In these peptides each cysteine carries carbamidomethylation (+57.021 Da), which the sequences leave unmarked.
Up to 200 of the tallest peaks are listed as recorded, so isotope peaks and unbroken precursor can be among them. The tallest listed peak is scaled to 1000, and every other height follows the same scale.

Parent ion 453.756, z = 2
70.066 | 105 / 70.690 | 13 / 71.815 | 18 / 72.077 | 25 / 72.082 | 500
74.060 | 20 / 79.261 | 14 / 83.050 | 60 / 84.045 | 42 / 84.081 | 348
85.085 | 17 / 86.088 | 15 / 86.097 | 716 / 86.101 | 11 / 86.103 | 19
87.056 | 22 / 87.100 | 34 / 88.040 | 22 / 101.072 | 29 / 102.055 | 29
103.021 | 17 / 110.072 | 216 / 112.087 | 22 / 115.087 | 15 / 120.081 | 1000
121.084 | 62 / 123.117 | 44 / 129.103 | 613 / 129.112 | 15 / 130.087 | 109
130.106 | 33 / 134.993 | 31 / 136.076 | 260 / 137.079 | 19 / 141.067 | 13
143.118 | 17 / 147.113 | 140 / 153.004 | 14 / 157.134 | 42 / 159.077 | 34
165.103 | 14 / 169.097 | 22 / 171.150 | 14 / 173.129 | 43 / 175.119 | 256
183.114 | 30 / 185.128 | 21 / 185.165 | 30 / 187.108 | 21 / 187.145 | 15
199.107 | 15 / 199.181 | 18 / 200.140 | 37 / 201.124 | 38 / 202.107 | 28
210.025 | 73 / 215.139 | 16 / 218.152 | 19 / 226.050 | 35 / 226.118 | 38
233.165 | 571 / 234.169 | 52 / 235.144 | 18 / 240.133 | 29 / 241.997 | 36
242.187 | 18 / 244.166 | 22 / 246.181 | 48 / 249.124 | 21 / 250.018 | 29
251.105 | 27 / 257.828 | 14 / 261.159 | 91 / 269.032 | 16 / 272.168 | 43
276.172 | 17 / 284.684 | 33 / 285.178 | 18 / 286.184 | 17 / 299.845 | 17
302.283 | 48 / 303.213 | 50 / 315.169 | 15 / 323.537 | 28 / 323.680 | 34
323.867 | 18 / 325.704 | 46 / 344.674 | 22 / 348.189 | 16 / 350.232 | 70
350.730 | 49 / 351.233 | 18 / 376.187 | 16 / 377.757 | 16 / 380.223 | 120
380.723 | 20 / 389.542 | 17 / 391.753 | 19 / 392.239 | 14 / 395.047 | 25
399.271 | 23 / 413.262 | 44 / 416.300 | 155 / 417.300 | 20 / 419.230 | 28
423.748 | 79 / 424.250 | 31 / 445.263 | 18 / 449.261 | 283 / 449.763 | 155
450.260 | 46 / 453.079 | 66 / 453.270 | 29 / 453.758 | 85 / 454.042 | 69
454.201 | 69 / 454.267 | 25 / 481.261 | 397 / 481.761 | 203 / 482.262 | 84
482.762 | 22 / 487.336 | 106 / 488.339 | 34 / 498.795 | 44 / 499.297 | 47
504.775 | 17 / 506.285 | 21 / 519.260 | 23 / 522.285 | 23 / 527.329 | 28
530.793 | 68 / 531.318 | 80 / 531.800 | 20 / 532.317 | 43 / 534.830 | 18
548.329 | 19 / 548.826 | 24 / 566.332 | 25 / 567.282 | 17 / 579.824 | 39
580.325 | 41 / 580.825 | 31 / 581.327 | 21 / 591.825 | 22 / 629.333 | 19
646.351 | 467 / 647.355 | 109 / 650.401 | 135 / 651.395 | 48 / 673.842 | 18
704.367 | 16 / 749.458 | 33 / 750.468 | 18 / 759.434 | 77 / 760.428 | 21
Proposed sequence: FLDDIKR
ID confidence: 99%
Formula: C41H67N11O12 | Calculated monoisotopic mass: 905.4971 Da | Intensity explained: 41% | Bonds covered: 6 of 6 | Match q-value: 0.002 | Protein: 6-phosphogluconate dehydrogenase, decarboxylating (Esi_0159_0020, D7FLC9) | Residues: 382-388 | Species: Ectocarpus siliculosus | Cleavage: one end was not made by the enzyme | Stretches of unproven order: none
Identified fragments:
imm(K-NH3): 84.081
imm(K-NH3) isotope: 85.085
imm(L/I): 86.097
imm(D): 88.040
imm(R-NH3): 112.087
imm(F): 120.081
imm(F) isotope: 121.084
imm(R): 129.112
y1: 175.119
a2: 233.165
a2 isotope: 234.169
b2: 261.159
y2: 303.213
y5-NH3++: 315.169
y5++: 323.680
a3: 348.189
b3: 376.187
y6++: 380.223
y6++ isotope: 380.723
y3-NH3: 399.271
y3: 416.300
y3 isotope: 417.300
precursor++: 453.758
y4: 531.318
y4 isotope: 532.317
y5-NH3: 629.333
y5: 646.351
y5 isotope: 647.355
y6: 759.434

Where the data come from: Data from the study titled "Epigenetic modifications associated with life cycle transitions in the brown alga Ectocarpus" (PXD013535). Material from Ectocarpus siliculosus was analysed. Sample conditions: strain: Ec32; material: histones from isolated nuclei; extract: acid-extracted histones, SDS-PAGE gel band, protease digest. Peptides were generated by digestion with trypsin. Mass spectrometer Q Exactive HF-X, fragmentation HCD.